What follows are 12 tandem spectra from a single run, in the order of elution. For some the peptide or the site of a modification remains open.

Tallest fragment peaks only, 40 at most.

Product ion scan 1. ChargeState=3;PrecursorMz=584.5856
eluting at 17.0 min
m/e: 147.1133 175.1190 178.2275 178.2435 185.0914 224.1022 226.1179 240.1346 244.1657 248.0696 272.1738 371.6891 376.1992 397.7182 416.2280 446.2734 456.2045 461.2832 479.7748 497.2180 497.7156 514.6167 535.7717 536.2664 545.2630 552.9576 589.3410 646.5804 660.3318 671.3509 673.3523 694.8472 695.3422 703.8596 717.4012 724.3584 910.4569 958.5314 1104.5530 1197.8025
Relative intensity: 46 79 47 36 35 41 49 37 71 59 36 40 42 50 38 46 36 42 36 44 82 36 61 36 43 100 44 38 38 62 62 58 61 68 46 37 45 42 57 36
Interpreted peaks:
175.12: y(1) +R
461.28: y(4) +GTK
589.34: y(5) +Q
717.40: y(6) +Q
479.77: y(8)++ +LQ
248.07: b(2) +SC(cam)
660.33: y(11)-H3PO4++
703.86: y(12)-H3PO4++
Suggested sequence: SC(cam)SS(ph)YELQQQGTKR 0.80; else SC(cam)S(ph)SYELQQQGTKR 0.15
Same sequence; the site is what is uncertain.

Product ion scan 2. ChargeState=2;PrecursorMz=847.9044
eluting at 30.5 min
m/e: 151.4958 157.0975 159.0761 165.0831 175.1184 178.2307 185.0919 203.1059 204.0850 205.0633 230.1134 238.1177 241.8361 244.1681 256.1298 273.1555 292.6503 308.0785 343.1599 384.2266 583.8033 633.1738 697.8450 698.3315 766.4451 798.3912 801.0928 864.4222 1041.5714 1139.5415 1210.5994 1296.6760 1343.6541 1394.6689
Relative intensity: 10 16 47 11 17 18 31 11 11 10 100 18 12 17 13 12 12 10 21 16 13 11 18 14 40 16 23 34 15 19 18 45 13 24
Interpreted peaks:
244.17: y(2) +PK
864.42: y(8)
1139.54: y(11) +SST
1210.60: y(12) +A
1394.67: y(14) +PS
697.85: y(14)++
159.08: b(2) +SA
230.11: b(3) +A
384.23: y(4)-H3PO4
766.45: y(8)-H3PO4
1041.57: y(11)-H3PO4
1296.68: y(14)-H3PO4
157.10: internal PS-CO
185.09: internal PS
238.12: internal APS-H2O
256.13: internal APS
Suggested sequence: SAAAPSASSTPTAIAS(ph)PK 0.90
Monoisotopic mass: 1693.7924 Da | Mass error: +1.1 ppm | Explained intensity: 66% | Cleavages seen: 7 of 17

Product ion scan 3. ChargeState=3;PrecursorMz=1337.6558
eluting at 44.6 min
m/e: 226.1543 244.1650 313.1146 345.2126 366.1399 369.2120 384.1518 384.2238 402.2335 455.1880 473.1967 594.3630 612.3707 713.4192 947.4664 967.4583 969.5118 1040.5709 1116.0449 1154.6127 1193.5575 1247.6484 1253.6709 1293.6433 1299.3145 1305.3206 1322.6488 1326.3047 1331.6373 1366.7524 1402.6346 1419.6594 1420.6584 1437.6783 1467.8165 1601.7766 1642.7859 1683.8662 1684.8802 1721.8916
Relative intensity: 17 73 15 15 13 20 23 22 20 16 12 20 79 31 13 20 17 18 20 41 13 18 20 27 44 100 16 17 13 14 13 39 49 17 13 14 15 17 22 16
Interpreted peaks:
244.17: y(2) +PK
345.21: y(3) +T
402.23: y(4) +G
612.37: y(6) +PL
713.42: y(7) +T
1040.57: y(10) +AQQ
1154.61: y(11) +N
1253.67: y(12) +V
1366.75: y(13) +L
1467.82: y(14) +T
1683.87: y(16) +SE
1247.65: y(23)++
473.20: b(5)
967.46: b(10)
226.15: y(2)-H2O
384.22: y(4)-H2O
594.36: y(6)-H2O
1322.65: y(24)-NH3++
313.11: b(3)-H2O
384.15: b(4)-H2O
455.19: b(5)-H2O
1419.66: b(15)-H3PO4
1420.66: b(27)-NH3++
1331.64: p-H2O+++
369.21: internal TPLG
1684.88: y(16) isotope
Suggested sequence: ENSAAPSPGRPQSAS(ph)PAKEEQKSETLVNAQQTPLGTPK 0.60; else ENSAAPSPGRPQS(ph)ASPAKEEQKSETLVNAQQTPLGTPK 0.20; else ENSAAPSPGRPQSASPAKEEQKS(ph)ETLVNAQQTPLGTPK 0.05
Same sequence; the site is what is uncertain.

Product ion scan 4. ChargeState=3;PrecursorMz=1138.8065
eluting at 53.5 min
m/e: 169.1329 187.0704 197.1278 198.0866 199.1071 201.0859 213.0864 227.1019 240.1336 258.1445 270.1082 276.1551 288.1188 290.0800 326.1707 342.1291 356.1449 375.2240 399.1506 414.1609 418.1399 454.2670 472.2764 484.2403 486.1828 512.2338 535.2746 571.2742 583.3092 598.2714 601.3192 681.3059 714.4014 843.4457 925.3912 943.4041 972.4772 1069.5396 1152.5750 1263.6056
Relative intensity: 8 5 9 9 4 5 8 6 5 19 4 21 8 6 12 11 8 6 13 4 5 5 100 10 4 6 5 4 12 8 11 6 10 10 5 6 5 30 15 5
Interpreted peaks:
276.16: y(2) +EK
375.22: y(3) +V
472.28: y(4) +P
601.32: y(5) +E
714.40: y(6) +L
843.45: y(7) +E
1069.54: y(9) +PE
535.27: y(9)++
943.40: b(10)
258.14: y(2)-H2O
454.27: y(4)-H2O
583.31: y(5)-H2O
1152.58: y(10)-H3PO4
198.09: b(3)-H2O
414.16: b(5)-H2O
925.39: b(10)-H2O
169.13: internal PV-CO
187.07: internal EG
197.13: internal PV
199.11: internal PE-CO
201.09: internal AE
213.09: internal PD
227.10: internal PE
270.11: internal SAE-H2O
288.12: internal SAE
290.08: internal EC(cam)
326.17: internal EPV
342.13: internal PDE
356.14: internal PEE
399.15: internal PDEG
418.14: internal C(cam)EQ
512.23: internal PDEGI
598.27: internal PEELE
Suggested sequence: GSAESPDEGITTTEGEGEC(cam)EQT(ph)PEELEPVEK 0.80

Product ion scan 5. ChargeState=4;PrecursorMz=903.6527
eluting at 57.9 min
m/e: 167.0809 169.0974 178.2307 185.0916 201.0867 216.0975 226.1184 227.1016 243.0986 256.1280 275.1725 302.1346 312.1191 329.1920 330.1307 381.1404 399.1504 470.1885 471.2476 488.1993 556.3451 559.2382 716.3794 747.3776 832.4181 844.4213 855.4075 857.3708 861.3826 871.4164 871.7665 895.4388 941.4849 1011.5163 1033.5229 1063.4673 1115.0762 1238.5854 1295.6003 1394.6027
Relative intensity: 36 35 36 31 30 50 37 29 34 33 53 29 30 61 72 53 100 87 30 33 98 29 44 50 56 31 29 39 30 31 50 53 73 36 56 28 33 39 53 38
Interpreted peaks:
275.17: y(3) +GAK
556.35: y(6) +PAL
716.38: y(7) +C(cam)
941.48: y(10) +PGA
471.25: y(10)++
243.10: b(2) +(ac)-AE
330.13: b(3) +S
488.20: b(5) +SA
559.24: b(6) +A
1238.59: y(15)-H3PO4
832.42: y(20)-H3PO4++
312.12: b(3)-H2O
399.15: b(4)-H2O
470.19: b(5)-H2O
857.37: b(9)-H2O
302.13: a(3)
167.08: internal SP-H2O
169.10: internal PA
185.09: internal SP
201.09: internal AE
216.10: internal QS
226.12: internal PGA
227.10: internal EP
256.13: internal PSA
Suggested sequence: (ac)-AESSAATQSPSVSSSSSGAEPSALGGGGGS(ph)PGAC(cam)PALGAK 0.80

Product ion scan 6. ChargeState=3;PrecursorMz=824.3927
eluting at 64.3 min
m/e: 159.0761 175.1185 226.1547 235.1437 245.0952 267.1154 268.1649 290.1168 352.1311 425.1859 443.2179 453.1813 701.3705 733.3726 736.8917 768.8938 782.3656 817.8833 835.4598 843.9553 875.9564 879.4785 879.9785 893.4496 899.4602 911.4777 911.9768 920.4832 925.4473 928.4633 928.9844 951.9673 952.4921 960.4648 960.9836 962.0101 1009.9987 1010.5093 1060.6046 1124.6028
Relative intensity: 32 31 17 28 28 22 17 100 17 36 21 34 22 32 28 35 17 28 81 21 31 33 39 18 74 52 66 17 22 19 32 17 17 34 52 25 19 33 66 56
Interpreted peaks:
175.12: y(1) +R
443.22: y(3) +HM
899.46: y(7)
1124.60: y(9) +PK
782.37: y(13)++
817.88: y(14)++ +A
960.46: y(17)++ +ATL
1010.00: y(18)++ +V
159.08: b(2) +TG
290.12: b(3) +M
453.18: b(4) +Y
835.46: y(7)-CH4SO
1060.60: y(9)-CH4SO
733.37: y(13)-H3PO4++
768.89: y(14)-H3PO4++
875.96: y(16)-H3PO4++
911.48: y(17)-H3PO4++
928.46: y(17)-CH4SO++
425.19: a(4)
226.15: internal PK
352.13: internal GMY
911.98: y(17)-H3PO4++ isotope
1010.51: y(18)++ isotope
Suggested sequence: TGMYVATLAGSQS(ph)PKPLM(ox)VHMR 0.85; else TGMYVATLAGS(ph)QSPKPLM(ox)VHMR 0.15
Same sequence; the site is what is uncertain.
Monoisotopic mass: 2470.1572 Da | Mass error: -0.4 ppm | Explained intensity: 68% | Cleavages seen: 10 of 21

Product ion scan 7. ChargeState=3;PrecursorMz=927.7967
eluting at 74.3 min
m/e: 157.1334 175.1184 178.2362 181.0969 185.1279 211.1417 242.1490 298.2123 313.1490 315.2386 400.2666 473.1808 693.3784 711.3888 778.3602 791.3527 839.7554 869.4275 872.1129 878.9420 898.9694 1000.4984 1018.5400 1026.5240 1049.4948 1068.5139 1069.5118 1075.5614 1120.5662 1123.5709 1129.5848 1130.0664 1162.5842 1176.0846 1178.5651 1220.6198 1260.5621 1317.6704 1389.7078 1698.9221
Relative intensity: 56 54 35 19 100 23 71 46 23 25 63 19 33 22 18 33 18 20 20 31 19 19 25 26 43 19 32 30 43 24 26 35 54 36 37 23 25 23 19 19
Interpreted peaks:
175.12: y(1) +R
400.27: y(3) +PK
791.35: y(6) +HSS(ph)
1260.56: y(11)
1178.57: y(21)++
185.13: b(2) +AL
298.21: b(3) +I
693.38: y(6)-H3PO4
1018.54: y(9)-H3PO4
1075.56: y(10)-H3PO4
1162.58: y(11)-H3PO4
1389.71: y(13)-H3PO4
1698.92: y(16)-H3PO4
157.13: a(2)
211.14: internal PL
242.15: internal IQ
313.15: internal QPS
473.18: internal PSQC(cam)
Suggested sequence: ALIQPSQC(cam)SPLVNISGPLDHSS(ph)PKR 0.80; else ALIQPSQC(cam)SPLVNISGPLDHS(ph)SPKR 0.10
Same sequence; the site is what is uncertain.

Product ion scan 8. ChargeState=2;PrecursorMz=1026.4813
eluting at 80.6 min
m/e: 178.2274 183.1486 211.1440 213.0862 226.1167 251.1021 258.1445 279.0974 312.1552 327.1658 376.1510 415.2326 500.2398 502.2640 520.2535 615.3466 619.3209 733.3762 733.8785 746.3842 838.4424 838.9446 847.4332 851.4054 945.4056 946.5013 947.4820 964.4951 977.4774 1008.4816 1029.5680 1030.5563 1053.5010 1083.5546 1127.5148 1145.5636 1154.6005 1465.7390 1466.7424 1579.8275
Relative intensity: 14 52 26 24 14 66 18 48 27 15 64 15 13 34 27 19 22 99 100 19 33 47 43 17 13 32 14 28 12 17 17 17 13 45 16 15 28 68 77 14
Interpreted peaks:
945.41: y(8)
279.10: b(2) +DY
376.15: b(3) +P
1008.48: b(9)
258.14: y(2)-NH3
415.23: y(4)-H3PO4
502.26: y(5)-H3PO4
615.35: y(6)-H3PO4
746.38: y(7)-H3PO4
847.43: y(8)-H3PO4
946.50: y(9)-H3PO4
1083.55: y(10)-H3PO4
1154.60: y(11)-H3PO4
1465.74: y(14)-H3PO4
733.38: y(14)-H3PO4++
838.44: y(16)-H3PO4++
251.10: a(2)
977.48: p-H3PO4++
183.15: internal PL-CO
211.14: internal PL
213.09: internal PD
312.16: internal PDV
520.25: internal PDVAH
619.32: internal PDVAHV
733.88: y(14)-H3PO4++ isotope
838.94: y(16)-H3PO4++ isotope
1466.74: y(14)-H3PO4 isotope
Suggested sequence: DYPLPDVAHVTMLSAS(ph)QK 0.75; else DYPLPDVAHVTMLS(ph)ASQK 0.25
Same sequence; the site is what is uncertain.

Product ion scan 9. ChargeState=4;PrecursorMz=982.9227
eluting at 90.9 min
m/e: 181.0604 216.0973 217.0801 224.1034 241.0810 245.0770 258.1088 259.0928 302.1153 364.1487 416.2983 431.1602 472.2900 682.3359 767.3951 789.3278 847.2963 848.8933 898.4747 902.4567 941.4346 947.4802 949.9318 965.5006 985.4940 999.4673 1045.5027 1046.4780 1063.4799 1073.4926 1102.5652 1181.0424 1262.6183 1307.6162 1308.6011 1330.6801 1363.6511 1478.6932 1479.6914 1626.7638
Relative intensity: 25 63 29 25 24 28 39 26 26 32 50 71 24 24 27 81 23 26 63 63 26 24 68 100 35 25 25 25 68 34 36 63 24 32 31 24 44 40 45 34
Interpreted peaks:
416.30: y(3) +LRK
902.46: y(7)
1262.62: y(10) +C(cam)SL
1363.65: y(11) +T
682.34: y(11)++
1478.69: y(12) +D
848.89: y(14)++ +AF
949.93: y(16)++ +SD
999.47: y(17)++ +V
1181.04: y(20)++ +SEF
1307.62: y(23)++ +PGV
216.10: b(2) +SQ
847.30: b(7)
364.15: internal SEF
1479.69: y(12) isotope
Suggested sequence: SQEDEEEISTS(ph)PGVSEFVSDAFDTC(cam)SLNQEDLRK 0.60; else SQEDEEEIS(ph)TSPGVSEFVSDAFDTC(cam)SLNQEDLRK 0.20; else SQEDEEEIST(ph)SPGVSEFVSDAFDTC(cam)SLNQEDLRK 0.05
Same sequence; the site is what is uncertain.

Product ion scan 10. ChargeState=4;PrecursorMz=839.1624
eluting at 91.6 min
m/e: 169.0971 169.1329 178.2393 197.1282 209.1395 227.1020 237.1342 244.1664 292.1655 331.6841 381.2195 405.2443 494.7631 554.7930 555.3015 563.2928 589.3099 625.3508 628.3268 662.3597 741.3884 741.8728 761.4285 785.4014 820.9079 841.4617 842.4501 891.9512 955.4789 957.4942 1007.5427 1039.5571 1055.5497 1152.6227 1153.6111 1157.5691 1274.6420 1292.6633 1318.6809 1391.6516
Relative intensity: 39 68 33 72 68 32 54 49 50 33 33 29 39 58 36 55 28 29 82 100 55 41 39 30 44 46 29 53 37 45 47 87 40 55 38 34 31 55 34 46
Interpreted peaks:
841.46: y(7)
1039.56: y(9) +PT
237.13: b(2) +HV
563.29: b(6)
662.36: b(7) +V
331.68: b(7)++
761.43: b(8) +V
381.22: b(8)++
554.79: y(10)-H3PO4++
1292.66: y(12)-H3PO4
494.76: b(11)-H2O++
1157.57: b(25)-H3PO4++
209.14: a(2)
Suggested sequence: HVPASAVVSSAMNSAPVLGTSPSS(ph)PTFTFALSR 0.65; else HVPASAVVSS(ph)AMNSAPVLGTSPSSPTFTFALSR 0.10; else HVPASAVVS(ph)SAMNSAPVLGTSPSSPTFTFALSR 0.10
Same sequence; the site is what is uncertain.

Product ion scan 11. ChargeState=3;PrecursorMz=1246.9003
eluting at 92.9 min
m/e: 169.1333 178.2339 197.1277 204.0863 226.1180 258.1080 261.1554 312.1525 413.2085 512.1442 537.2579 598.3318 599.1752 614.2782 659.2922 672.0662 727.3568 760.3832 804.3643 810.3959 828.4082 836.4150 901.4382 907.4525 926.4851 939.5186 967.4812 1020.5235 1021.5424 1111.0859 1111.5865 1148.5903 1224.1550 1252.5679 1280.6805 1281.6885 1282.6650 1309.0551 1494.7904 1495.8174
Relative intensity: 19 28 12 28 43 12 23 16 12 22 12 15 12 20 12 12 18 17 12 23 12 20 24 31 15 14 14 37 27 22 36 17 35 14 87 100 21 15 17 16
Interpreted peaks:
261.16: y(2) +NK
926.49: y(7)
1280.68: y(10) +PEK
1494.79: y(12) +TI
1111.09: y(19)++
1111.59: y(19)++ isotope
1281.69: y(10) isotope
Suggested sequence: QSSM(ox)DS(ph)EGNFNPQPVDTSNITIPEKLEYFINK 0.20; else QSS(ph)M(ox)DSEGNFNPQPVDTSNITIPEKLEYFINK 0.20; else QS(ph)SM(ox)DSEGNFNPQPVDTSNITIPEKLEYFINK 0.15
Same sequence; the site is what is uncertain.

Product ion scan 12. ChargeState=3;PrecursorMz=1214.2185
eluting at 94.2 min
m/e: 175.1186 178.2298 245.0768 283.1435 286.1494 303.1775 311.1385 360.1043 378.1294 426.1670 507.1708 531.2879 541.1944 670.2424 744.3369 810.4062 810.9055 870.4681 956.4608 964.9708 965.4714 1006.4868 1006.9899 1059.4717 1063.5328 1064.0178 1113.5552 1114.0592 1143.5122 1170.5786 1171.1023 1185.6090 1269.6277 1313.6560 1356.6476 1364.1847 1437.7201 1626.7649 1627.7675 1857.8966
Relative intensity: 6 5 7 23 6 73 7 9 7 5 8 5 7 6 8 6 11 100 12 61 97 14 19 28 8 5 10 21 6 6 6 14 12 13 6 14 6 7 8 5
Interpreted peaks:
175.12: y(1) +R
303.18: y(2) +Q
531.29: y(4) +LD
870.47: y(7) +PLE
1185.61: y(10) +SLD
810.41: y(13)++ +RYD
964.97: y(16)++ +PPD
311.14: b(2) +YF
426.17: b(3) +D
541.19: b(4) +D
670.24: b(5) +E
286.15: y(2)-NH3
956.46: y(16)-NH3++
1006.49: y(17)-H3PO4++
1113.56: y(19)-H3PO4++
283.14: a(2)
245.08: internal DE
360.10: internal DDE
378.13: internal FDD
507.17: internal FDDE
810.91: y(13)++ isotope
965.47: y(16)++ isotope
1006.99: y(17)-H3PO4++ isotope
1114.06: y(19)-H3PO4++ isotope
Suggested sequence: YFDDEFTAQSITIT(ph)PPDRYDSLDPLELDQR 0.90
Monoisotopic mass: 3639.6294 Da | Mass error: +1.2 ppm | Explained intensity: 79% | Cleavages seen: 11 of 29

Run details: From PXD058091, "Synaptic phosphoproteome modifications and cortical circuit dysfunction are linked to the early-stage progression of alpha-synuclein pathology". The sample was sourced from Mus musculus. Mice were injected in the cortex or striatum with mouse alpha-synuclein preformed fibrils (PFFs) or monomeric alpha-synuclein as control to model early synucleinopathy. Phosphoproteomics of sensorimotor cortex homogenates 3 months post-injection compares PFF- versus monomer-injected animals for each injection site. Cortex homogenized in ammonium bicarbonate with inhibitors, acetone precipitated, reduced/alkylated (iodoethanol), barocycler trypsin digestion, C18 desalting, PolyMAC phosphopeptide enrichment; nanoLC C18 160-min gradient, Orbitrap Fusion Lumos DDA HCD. Recorded for this sample: strain: C57; material: sensorimotor cortex homogenate; treatment: alpha-synuclein preformed fibrils; time: 3 months post-injection; extract: phosphopeptide enrichment (PolyMAC). Enzyme: trypsin. The instrument was Orbitrap Fusion Lumos, and the fragmentation method was HCD.